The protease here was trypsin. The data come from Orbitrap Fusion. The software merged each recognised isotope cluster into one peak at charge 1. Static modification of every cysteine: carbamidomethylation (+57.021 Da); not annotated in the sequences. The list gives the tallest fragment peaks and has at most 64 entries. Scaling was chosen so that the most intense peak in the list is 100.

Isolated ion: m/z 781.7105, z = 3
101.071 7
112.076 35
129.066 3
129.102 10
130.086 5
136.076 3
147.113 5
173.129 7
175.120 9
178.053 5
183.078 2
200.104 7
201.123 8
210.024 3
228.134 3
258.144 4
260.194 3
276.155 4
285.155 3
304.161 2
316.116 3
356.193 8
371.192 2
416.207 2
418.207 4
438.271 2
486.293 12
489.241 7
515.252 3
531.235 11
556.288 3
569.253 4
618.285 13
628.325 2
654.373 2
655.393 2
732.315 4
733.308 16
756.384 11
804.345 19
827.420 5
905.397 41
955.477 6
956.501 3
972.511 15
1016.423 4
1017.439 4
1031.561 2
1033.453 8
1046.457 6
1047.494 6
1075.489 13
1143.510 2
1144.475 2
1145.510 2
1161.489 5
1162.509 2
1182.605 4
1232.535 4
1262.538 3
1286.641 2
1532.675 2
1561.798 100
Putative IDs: unidentified
Neutral mass: 2342.110 Da